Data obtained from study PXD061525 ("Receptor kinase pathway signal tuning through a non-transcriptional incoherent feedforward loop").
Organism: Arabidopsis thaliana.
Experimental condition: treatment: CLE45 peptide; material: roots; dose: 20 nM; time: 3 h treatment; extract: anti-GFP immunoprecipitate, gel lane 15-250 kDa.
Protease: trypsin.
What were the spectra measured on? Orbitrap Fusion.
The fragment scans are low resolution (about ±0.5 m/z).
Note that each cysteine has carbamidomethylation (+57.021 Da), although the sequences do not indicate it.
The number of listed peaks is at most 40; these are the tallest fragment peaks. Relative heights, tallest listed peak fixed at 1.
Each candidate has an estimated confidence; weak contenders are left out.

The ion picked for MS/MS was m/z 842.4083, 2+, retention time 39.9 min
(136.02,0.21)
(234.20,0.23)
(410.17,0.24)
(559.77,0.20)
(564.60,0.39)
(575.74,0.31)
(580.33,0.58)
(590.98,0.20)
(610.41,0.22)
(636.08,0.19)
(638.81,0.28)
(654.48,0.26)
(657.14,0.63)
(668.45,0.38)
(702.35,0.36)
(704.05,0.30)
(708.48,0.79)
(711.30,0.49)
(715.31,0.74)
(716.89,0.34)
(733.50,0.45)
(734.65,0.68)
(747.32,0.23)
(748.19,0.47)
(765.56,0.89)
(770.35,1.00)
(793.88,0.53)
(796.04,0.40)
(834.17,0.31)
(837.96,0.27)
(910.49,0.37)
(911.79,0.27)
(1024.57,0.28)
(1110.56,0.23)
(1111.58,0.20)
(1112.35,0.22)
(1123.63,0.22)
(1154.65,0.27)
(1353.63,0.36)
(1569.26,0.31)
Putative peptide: GSSVNESLYADDIVSK (confidence 90%)
Mods: none
Formula: C71H114N18O29
Theoretical neutral mass: 1682.7999 Da
Precursor error: +1.3 ppm
Matched intensity: 20%
Order not fixed by the main ion series: G1-S2, S3-V4, N5-E6, S7-L8, A10-D11, D12-V14, S15-K16
Peak labels: imm(Y) at 136.02, y(2) at 234.20, y(7) at 747.32, y(14) 2+ at 770.35, y(8) at 910.49, y(10) at 1110.56, y(10) isotope at 1111.58, b(11) at 1123.63, y(12) at 1353.63